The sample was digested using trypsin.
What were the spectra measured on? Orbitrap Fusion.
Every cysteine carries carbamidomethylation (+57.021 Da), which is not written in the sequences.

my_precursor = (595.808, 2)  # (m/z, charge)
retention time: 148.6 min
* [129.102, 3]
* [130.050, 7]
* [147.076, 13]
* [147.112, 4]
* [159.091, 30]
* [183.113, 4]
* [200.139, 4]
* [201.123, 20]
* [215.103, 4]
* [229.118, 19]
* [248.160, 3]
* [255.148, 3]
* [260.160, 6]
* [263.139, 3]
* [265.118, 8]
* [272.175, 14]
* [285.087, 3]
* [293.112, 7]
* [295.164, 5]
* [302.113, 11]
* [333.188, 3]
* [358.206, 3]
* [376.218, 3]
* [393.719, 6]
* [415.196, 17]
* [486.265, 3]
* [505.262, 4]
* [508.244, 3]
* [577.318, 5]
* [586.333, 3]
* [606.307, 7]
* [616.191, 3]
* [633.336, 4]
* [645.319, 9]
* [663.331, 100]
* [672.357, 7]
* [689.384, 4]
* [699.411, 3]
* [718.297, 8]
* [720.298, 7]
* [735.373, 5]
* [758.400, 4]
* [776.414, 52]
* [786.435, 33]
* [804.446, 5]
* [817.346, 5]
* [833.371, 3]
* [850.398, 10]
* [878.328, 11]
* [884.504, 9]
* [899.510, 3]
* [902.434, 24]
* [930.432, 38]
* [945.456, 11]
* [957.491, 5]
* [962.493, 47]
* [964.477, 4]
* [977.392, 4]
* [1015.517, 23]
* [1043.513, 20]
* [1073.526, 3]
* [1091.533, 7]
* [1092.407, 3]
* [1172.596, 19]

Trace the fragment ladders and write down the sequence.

Converting the precursor at m/z 595.808 (2+) to neutral mass gives 1189.601 Da.

Starting from water plus a proton (19.018), the y series reads from the C-terminus:
y1 147.112: +128.094 = K
y2 248.160: +101.048 = T
y3 376.218: +128.058 = Q
y4 505.262: +129.044 = E
y5 606.307: +101.045 = T
y6 663.331: +57.024 = G
y7 776.414: +113.083 = L/I
y8 962.493: +186.079 = W
y9 1091.533: +129.040 = E
MH+ minus the last y ion: 99.08 = V

The b ions, taken from the N-terminus, build up from a proton (1.007):
b2 229.118: +228.111 = a gap consistent with D + L/I, or E + V, or M + P
b3 415.196: +186.078 = W

matched_peptide = VEWIGTEQTK; calculated_mass = 1189.598 Da. Telling L from I takes more than these masses.

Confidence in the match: near certain
Annotated peaks: 129.102 [y1-H2O], 147.112 [y1], 159.091 [imm W], 201.123 [a2], 229.118 [b2], 248.160 [y2], 358.206 [y3-H2O], 376.218 [y3], 415.196 [b3], 505.262 [y4], 606.307 [y5], 645.319 [y6-H2O], 663.331 [y6], 758.400 [y7-H2O], 776.414 [y7], 962.493 [y8], 1073.526 [y9-H2O], 1091.533 [y9]